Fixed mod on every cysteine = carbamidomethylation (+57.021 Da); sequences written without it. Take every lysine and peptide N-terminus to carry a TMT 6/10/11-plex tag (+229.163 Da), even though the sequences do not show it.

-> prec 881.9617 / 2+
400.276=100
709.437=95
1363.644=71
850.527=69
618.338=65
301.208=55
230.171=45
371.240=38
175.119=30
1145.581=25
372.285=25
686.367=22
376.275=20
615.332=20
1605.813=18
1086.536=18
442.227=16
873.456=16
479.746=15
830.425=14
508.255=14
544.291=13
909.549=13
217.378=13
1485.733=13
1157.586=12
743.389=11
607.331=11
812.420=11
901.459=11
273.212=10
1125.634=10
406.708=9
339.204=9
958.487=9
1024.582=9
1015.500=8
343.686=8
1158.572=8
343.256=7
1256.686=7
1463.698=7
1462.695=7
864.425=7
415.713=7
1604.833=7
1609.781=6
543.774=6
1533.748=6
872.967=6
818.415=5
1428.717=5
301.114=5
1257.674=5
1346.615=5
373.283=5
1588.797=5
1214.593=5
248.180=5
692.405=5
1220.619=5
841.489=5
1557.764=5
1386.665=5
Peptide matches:
- AVPSNNFADGCILR - 55%
- another sequence or form - 45%
Neutral mass: 1761.909 Da
Assigned peaks:
400.276=100 "b2"
709.437=95 "none"
1363.644=71 "y12"
850.527=69 "none"
618.338=65 "y5"
301.208=55 "b1"
230.171=45 "intact tag"
371.240=38 "none"
175.119=30 "y1"
1145.581=25 "b9"
372.285=25 "a2"
686.367=22 "none"
376.275=20 "none"
615.332=20 "none"
1605.813=18 "none"
1086.536=18 "none"
442.227=16 "none"
873.456=16 "none"
479.746=15 "none"
830.425=14 "none"
508.255=14 "none"
544.291=13 "y4-17"
909.549=13 "none"
217.378=13 "none"
1485.733=13 "none"
1157.586=12 "none"
743.389=11 "none"
607.331=11 "none"
812.420=11 "none"
901.459=11 "none"
273.212=10 "a1"
1125.634=10 "none"
406.708=9 "none"
339.204=9 "none"
958.487=9 "none"
1024.582=9 "none"
1015.500=8 "none"
343.686=8 "none"
1158.572=8 "none"
343.256=7 "none"
1256.686=7 "none"
1463.698=7 "none"
1462.695=7 "none"
864.425=7 "none"
415.713=7 "none"
1604.833=7 "none"
1609.781=6 "none"
543.774=6 "none"
1533.748=6 "none"
872.967=6 "none"
818.415=5 "none"
1428.717=5 "none"
301.114=5 "none"
1257.674=5 "none"
1346.615=5 "y12-17"
373.283=5 "none"
1588.797=5 "b13"
1214.593=5 "none"
248.180=5 "none"
692.405=5 "none"
1220.619=5 "none"
841.489=5 "none"
1557.764=5 "none"
1386.665=5 "none"

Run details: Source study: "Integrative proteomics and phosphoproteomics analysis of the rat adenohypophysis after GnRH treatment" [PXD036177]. Organism of origin: Rattus norvegicus. Sample details: material: adenohypophysis; multiplexed conditions: negative control and GnRH (gonadorelin) treated. Proteins were subjected to digestion with trypsin. Instrument used: Q Exactive HF. Fragmentation used: HCD.